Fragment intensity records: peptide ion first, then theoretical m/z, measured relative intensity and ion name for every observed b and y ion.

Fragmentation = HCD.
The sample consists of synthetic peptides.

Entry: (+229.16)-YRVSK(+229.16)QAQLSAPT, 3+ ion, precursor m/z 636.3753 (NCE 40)
120.066; 1 (y1)
217.118; 100 (y2)
275.171; 1 (b2^2+)
288.155; 4 (y3)
393.234; 2 (b1)
546.850; 4 (b5^2+)
549.335; 5 (b2)
610.879; 10 (b6^2+)
646.398; 16 (b7^2+)
710.427; 65 (b8^2+)
766.969; 21 (b9^2+)
810.485; 27 (b10^2+)
846.004; 4 (b11^2+)
1419.847; 1 (b8)

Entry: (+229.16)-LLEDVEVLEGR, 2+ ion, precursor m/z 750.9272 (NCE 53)
175.119; 34 (y1)
232.140; 61 (y2)
343.254; 49 (b1)
361.183; 7 (y3)
456.338; 19 (b2)
474.267; 6 (y4)
573.336; 13 (y5)
585.381; 17 (b3)
700.408; 100 (b4)
702.378; 2 (y6)
799.476; 18 (b5)
801.446; 12 (y7)
916.473; 2 (y8)
928.519; 13 (b6)

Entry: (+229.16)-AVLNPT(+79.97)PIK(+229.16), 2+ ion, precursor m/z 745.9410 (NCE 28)
301.207; 21 (b1)
376.276; 35 (y1)
400.276; 20 (b2)
489.360; 2 (y2)
513.360; 23 (b3)
586.413; 100 (y3)
627.403; 66 (b4)
864.479; 9 (y5)
905.469; 4 (b6)
978.522; 3 (y6)
1091.606; 4 (y7)
1115.606; 4 (b8)

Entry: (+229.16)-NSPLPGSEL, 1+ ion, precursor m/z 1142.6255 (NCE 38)
344.213; 76 (b1)
431.245; 100 (b2)
502.251; 47 (y5)
528.298; 21 (b3)
641.382; 67 (b4)
795.456; 7 (b6)
882.488; 6 (b7)
1011.531; 5 (b8)

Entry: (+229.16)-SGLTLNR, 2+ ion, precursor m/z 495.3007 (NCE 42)
175.119; 100 (y1)
289.162; 9 (y2)
317.202; 11 (b1)
374.224; 30 (b2)
402.246; 6 (y3)
487.308; 58 (b3)
503.294; 7 (y4)
588.355; 89 (b4)
616.378; 6 (y5)
701.440; 16 (b5)

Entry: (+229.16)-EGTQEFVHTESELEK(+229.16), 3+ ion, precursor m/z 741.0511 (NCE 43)
359.213; 15 (b1)
376.276; 44 (y1)
416.234; 9 (b2)
505.318; 25 (y2)
517.282; 24 (b3)
579.293; 5 (b8^2+)
601.317; 4 (y8^2+)
618.402; 19 (y3)
629.817; 2 (b9^2+)
645.341; 38 (b4)
774.383; 100 (b5)
834.477; 16 (y5)
921.452; 57 (b6)
923.439; 3 (b14^2+)
963.520; 10 (y6)
1020.520; 22 (b7)
1064.567; 11 (y7)
1201.626; 2 (y8)

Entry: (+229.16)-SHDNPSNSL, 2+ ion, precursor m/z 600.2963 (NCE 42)
110.071; 7 (H immonium)
132.102; 5 (y1)
219.134; 9 (y2)
317.202; 15 (b1)
342.169; 100 (b4^2+)
390.696; 15 (b5^2+)
420.209; 3 (y4)
434.212; 7 (b6^2+)
454.261; 18 (b2)
517.262; 3 (y5)
569.288; 70 (b3)
683.331; 70 (b4)
780.384; 5 (b5)
867.416; 4 (b6)

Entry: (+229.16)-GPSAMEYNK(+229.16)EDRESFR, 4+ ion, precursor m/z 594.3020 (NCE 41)
175.119; 58 (y1)
287.192; 32 (b1)
322.187; 7 (y2)
347.685; 58 (y5^2+)
405.199; 47 (y6^2+)
409.219; 27 (y3)
471.276; 38 (b3)
524.937; 18 (y10^3+)
538.262; 31 (y4)
542.314; 100 (b4)
611.631; 4 (y12^3+)
635.310; 8 (y13^3+)
648.349; 3 (y8^2+)
664.321; 5 (y14^3+)
673.354; 42 (b5)
694.363; 14 (y5)
696.672; 24 (y15^3+)
705.370; 7 (y9^2+)
718.884; 5 (b9^2+)
734.030; 20 (b15^3+)
783.405; 8 (b10^2+)
786.902; 12 (y10^2+)
802.397; 43 (b6)
809.390; 3 (y6)
840.919; 12 (b11^2+)
851.423; 7 (y11^2+)
916.944; 10 (y12^2+)
952.462; 9 (y13^2+)
965.460; 7 (b7)
995.978; 14 (y14^2+)
1079.503; 4 (b8)